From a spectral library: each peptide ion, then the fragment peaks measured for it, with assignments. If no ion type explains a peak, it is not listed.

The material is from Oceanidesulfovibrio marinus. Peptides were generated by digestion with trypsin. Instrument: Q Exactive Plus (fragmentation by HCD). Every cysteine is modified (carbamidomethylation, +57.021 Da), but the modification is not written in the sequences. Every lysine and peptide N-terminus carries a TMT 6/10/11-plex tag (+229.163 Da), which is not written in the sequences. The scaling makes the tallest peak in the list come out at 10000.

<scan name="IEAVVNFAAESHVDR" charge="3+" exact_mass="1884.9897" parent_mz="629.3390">
<moz>102.055 110.072 120.081 175.119 214.118 230.170 234.123 262.118 263.640 290.146 307.155 315.259 343.254 389.213 407.195 442.714 472.295 526.272 543.333 613.305 614.405 642.402 741.470 742.348 813.385 855.513 884.422 1002.583 1031.490 1145.532</moz>
<intensity>505 1023 10000 3155 1944 4379 815 680 580 564 701 1173 3157 886 1271 754 759 1048 3875 2497 561 8955 3432 2123 4784 4800 3109 424 1097 925</intensity>
<label>"E immonium" "H immonium" "F immonium" "y1" "internal-VN" "intact tag" "internal-NF-CO" "internal-NF" "y4(2+)" "y2" "y5(2+)" "a1" "b1" "y3" "y7(2+)" "y8(2+)" "b2" "y4" "b3" "y5" "a4" "b4" "b5" "y6" "y7" "b6" "y8" "b7" "y9" "y10"</label>
</scan>
Estimated probability: 99%

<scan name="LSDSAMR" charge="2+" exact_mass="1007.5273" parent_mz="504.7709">
<moz>104.053 112.087 158.092 175.119 230.170 289.132 315.258 343.254 430.285 464.228 495.763 545.312 614.333 632.344 666.286 675.388 703.381 834.423</moz>
<intensity>2178 821 2921 10000 4264 1795 852 1392 688 6831 975 5763 557 1899 1638 761 4168 1401</intensity>
<label>"M immonium" "R-NH3 immonium" "y1-NH3" "y1" "intact tag" "y2-NH3" "a1" "b1" "b2" "y4" "parent-H2O(2+)" "b3" "b4-H2O" "b4" "y6" "a5" "b5" "b6"</label>
</scan>
Estimated probability: 99%